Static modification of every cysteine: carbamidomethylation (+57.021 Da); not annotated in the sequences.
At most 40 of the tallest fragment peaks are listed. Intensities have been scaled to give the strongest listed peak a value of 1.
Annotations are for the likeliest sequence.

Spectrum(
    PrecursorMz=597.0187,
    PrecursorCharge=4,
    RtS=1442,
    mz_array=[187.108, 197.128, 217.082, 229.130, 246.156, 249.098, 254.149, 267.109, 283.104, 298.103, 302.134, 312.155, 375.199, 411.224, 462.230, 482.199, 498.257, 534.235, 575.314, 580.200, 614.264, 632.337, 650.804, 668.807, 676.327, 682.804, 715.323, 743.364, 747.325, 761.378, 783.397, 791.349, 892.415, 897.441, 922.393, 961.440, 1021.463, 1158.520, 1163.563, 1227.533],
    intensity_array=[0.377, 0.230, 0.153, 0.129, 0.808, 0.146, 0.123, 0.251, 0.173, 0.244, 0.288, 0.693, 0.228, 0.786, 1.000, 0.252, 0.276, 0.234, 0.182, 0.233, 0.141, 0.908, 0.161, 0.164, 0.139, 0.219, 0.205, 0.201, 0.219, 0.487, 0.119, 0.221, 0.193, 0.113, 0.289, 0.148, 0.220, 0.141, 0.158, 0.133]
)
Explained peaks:
ion	m/z
y4	462.230
y6	632.337
y2	246.156
y7	761.378
int. HE	267.109
b4	534.235
y3	375.199
y9	1021.463
b11²⁺	682.804
b12²⁺	747.325
y7-H2O	743.364
y8	892.415
y5	575.314
int. SE	217.082
b8	961.440
int. HE-H2O	249.098
y10	1158.520
b10	1227.533
y2-NH3	229.130
b7-CH4SO	783.397
b8-CH4SO	897.441
Sequence: ERM(ox)TIAENHEHEMEGLSEAR (99%)
Molecular formula: C95H153N31O37S2 | Calculated mass: 2384.0485 Da | Precursor mass error: -1.2 ppm | Matched intensity: 55% | Bond coverage: 11 of 19 | Source protein: Uncharacterized protein (LMXM_22_0730, E9AVQ7) | Protein positions: 261-280 | Organism: Leishmania mexicana | Observed mass: 2384.046 Da

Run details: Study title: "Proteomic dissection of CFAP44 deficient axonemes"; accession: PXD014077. The biological source of the sample is Leishmania mexicana MHOM/GT/2001/U1103. Recorded for this sample: strain: MHOM/GT/2001/U1103 Cas9 T7; material: flagellar skeletons (axonemes) of promastigotes; genotype: parental (Cas9 T7); extract: detergent- and salt-insoluble flagellar skeleton fraction. Proteins were proteolysed with trypsin. Which instrument and fragmentation? Q Exactive and HCD.